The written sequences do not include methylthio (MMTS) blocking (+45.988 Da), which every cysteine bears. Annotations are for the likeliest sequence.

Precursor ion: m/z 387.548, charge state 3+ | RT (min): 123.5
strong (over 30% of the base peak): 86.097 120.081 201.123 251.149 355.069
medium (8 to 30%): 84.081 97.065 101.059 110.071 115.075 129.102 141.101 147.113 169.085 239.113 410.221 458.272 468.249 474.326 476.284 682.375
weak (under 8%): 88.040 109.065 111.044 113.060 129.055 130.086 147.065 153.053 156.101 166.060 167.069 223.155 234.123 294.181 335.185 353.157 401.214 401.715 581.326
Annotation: 147.113 y1 +K | 294.181 y2 +F | 468.249 y4 +SS | 581.326 y5 +I | 682.375 y6 +T | 410.221 y7 2+ +H | 129.102 y1-H2O | 130.086 y1-NH3 | 401.214 y7-H2O 2+ | 88.040 a1 | 201.123 a2 | 223.155 internal LH-CO | 239.113 internal HT | 251.149 internal LH | 84.081 immonium K-NH3 | 86.097 immonium L/I | 110.071 immonium H | 120.081 immonium F
Hits:
#1 DILHTISSFK: 0.99
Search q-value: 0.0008
Protein: mRNA-binding protein PUF2 (PUF2, Q12221)
Protein's organism: Saccharomyces cerevisiae
Order not shown by the fragments: D1-L3

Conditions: Organism: Saccharomyces cerevisiae. Sample conditions: material: whole cell lysate, affinity pulldown eluate; medium: YPD; time: mid-exponential phase. The proteins were cleaved with trypsin. Recorded on Q Exactive.